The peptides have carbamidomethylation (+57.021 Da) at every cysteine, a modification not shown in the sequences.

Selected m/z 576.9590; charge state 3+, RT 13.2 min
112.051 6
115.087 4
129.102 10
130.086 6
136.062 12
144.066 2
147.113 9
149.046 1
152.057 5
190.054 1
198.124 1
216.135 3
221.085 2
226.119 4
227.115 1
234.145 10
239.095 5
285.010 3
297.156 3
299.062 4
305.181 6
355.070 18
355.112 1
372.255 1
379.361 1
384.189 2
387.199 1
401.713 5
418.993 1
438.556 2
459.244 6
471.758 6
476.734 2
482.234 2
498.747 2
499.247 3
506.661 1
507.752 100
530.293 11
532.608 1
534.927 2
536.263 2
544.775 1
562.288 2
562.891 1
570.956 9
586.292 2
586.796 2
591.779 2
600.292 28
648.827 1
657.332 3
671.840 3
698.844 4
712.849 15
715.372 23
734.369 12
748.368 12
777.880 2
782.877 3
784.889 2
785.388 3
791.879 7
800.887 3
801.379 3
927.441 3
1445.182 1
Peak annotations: 129.102 (y1-H2O) | 130.086 (y1-NH3) | 147.113 (y1) | 198.124 (int. QP-CO) | 216.135 (y2-H2O) | 226.119 (int. QP) | 234.145 (y2) | 297.156 (int. PQA) | 305.181 (y3) | 384.189 (int. PQAS) | 498.747 (b9-H2O(2+)) | 499.247 (b9-NH3(2+)) | 507.752 (b9(2+)) | 530.293 (y5) | 536.263 (b10(2+)) | 570.956 (p-H2O(3+)) | 591.779 (b11-NH3(2+)) | 600.292 (b11(2+)) | 648.827 (b12(2+)) | 712.849 (b13(2+)) | 715.372 (y7) | 748.368 (b14(2+)) | 782.877 (b15-H2O(2+)) | 785.388 (b7-H2O) | 791.879 (b15(2+))
ID: (+43.01)-TSRSTARPNGQPQASK (0.25)
Observed mass: 1727.855 Da

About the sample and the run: Taxon: Homo sapiens. Experimental condition: material: brain; extract: sarkosyl-insoluble fraction; method: label-free LC-MS/MS, Q Exactive Plus. Enzyme: trypsin. The data were collected using HCD fragmentation.